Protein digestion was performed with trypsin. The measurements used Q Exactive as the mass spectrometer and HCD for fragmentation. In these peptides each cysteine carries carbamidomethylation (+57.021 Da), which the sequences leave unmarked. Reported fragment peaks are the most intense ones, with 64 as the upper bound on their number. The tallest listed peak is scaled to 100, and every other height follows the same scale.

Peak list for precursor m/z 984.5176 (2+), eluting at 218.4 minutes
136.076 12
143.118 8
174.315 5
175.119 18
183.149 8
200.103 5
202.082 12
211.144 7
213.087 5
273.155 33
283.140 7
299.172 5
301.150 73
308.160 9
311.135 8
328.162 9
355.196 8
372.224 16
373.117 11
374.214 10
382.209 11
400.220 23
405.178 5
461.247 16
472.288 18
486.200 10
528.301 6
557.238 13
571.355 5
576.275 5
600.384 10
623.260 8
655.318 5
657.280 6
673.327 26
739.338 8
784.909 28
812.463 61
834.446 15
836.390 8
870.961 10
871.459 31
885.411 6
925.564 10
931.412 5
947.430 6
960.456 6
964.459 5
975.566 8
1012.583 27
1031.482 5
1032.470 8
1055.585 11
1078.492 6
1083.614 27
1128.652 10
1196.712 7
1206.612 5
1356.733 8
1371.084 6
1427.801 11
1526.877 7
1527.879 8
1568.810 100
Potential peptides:
  SGGVVPDCLASLPDLLAQR | 99%
Formula: C84H142N24O28S
Calculated monoisotopic mass: 1967.0146 Da
Matched intensity: 62%
Cleavages seen: 11 of 18
Residues whose order the peaks leave open: S1-G3, P6-D7, S11-L12, P13-D14, A17-Q18
Interpreted peaks: 175.119: y1, 183.149: internal LP-28, 200.103: internal AQ, 202.082: b3, 211.144: internal LP, 213.087: internal PD, 273.155: a4, 283.140: b4-18, 301.150: b4, 372.224: a5, 373.117: internal PDC, 374.214: y3, 382.209: b5-18, 400.220: b5, 486.200: internal PDCL, 557.238: internal PDCLA, 600.384: y5, 784.909: y14^2, 812.463: y7, 834.446: y15^2, 885.411: b9, 1012.583: y9, 1083.614: y10, 1196.712: y11, 1356.733: y12, 1568.810: y14